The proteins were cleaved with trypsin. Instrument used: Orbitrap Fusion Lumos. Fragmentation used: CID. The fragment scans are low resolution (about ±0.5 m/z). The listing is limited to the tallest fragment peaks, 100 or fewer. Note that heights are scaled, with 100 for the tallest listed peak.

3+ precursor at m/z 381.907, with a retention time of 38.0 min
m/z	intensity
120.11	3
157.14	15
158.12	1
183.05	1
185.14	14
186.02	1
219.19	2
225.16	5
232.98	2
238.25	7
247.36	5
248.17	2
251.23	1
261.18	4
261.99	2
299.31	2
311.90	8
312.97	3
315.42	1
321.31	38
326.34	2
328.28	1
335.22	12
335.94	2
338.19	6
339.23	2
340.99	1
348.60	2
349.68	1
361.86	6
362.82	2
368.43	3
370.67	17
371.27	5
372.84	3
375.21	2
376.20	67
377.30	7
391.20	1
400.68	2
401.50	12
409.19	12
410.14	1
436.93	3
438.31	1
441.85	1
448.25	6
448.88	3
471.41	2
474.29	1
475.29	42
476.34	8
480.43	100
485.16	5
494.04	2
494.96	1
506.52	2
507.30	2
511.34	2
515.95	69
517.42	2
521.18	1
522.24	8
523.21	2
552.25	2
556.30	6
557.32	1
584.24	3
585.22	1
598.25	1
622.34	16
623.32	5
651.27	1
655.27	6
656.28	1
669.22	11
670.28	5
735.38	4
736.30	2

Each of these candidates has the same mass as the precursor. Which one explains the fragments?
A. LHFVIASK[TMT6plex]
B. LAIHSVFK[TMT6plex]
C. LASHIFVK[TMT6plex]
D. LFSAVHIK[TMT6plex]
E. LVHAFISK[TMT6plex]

C (LASHIFVK[TMT6plex]). The counts of b and y ions that match are 4 for A, 9 for B, 16 for C, 8 for D and 4 for E.

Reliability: 0.99
Matched peaks:
120.11	immonium F
157.14	a2
185.14	b2
335.22	b6++
368.43	y4++
376.20	y1
377.30	y1 isotope
409.19	b4
410.14	b4 isotope
436.93	y5++
475.29	y2
476.34	y2 isotope
480.43	y6++
515.95	y7++
522.24	b5
523.21	b5 isotope
622.34	y3
623.32	y3 isotope
669.22	b6
670.28	b6 isotope
735.38	y4
736.30	y4 isotope